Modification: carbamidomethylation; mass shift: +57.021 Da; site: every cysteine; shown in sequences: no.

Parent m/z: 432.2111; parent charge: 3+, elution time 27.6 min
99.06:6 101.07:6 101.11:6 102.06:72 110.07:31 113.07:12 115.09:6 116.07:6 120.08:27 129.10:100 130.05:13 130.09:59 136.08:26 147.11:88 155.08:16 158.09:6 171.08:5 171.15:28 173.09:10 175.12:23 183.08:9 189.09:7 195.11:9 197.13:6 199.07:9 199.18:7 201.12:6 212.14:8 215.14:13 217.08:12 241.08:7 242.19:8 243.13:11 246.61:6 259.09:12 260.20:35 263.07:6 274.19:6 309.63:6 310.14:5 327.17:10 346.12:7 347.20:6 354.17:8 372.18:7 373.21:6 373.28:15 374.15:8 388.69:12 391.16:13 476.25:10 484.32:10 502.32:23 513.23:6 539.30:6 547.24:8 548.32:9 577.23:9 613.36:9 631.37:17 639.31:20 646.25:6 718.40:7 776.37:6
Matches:
  KM[Oxidation]DEGSEELLK (99%)
Modifications: oxidation on M2
Formula: C53H91N13O22S
Precursor mass error: -0.6 ppm
Share of listed intensity explained: 54%
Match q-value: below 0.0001
From protein: ATP synthase subunit alpha (atpA, G9FIC2)
Species: Phaeocystis antarctica
Residues the ladder does not order: K1-D3, E4-G5
Fragment matches: 129.10 y1-H2O; 147.11 y1; 102.06 Imm-E; 130.09 y1-NH3; 260.20 y2; 502.32 y4; 631.37 y5; 373.28 y3; 391.16 b3; 484.32 y4-H2O; 327.17 b3-CH4SO; 577.23 b5; 613.36 y5-H2O; 212.14 b2-CH4SO; 242.19 y2-H2O; 354.17 internal-EEL-H2O; 372.18 internal-EEL; 718.40 y6; 346.12 internal-SEE; 101.11 a1; 513.23 b5-CH4SO; 646.25 b6-H2O

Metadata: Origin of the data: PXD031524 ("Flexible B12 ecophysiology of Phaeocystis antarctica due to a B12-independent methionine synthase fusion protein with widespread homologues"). Material from Phaeocystis antarctica was analysed. Digestion: trypsin. Instrument used: Q Exactive.